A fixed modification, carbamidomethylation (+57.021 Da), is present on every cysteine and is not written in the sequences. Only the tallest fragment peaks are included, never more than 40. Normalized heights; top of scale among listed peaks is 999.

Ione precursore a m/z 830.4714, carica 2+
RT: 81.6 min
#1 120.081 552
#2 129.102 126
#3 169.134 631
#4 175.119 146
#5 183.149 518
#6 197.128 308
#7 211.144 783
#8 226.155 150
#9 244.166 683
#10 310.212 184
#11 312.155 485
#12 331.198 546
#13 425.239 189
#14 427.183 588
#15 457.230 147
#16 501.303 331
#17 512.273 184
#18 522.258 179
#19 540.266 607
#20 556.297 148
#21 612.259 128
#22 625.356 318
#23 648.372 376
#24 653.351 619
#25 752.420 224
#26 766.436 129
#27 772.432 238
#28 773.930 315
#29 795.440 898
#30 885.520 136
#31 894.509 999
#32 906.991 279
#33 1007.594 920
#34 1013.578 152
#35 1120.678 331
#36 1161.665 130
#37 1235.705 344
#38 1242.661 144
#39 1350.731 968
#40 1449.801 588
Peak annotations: y8 at 894.509, y12 at 1350.731, y9 at 1007.594, y7 at 795.440, b2 at 211.144, y2 at 244.166, internal PV-CO at 169.134, b6 at 653.351, b5 at 540.266, internal PVDD at 427.183, y13 at 1449.801, Imm-F at 120.081, y3 at 331.198, a2 at 183.149, internal PVD at 312.155, y6 at 648.372, y11 at 1235.705, y5 at 501.303, y10 at 1120.678, a6 at 625.356, y14^2+ at 773.930, internal PV at 197.128, b4 at 425.239, b3 at 310.212, a5 at 512.273, b5-H2O at 522.258, y2-H2O at 226.155, internal DDLL at 457.230, b7 at 766.436, y1-H2O at 129.102
Best candidate: LPVDDLLVFFGLSPK (0.99)
Formula: C81H126N16O21 | Theoretical neutral mass: 1658.9283 Da | Bond coverage: 12 of 14 | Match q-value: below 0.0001 | Organism: Cupriavidus necator | Observed mass: 1658.928 Da

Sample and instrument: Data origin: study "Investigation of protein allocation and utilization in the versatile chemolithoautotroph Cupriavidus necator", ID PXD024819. The material is from Cupriavidus necator H16. Digestion enzyme: trypsin. Measured on Q Exactive HF (HCD).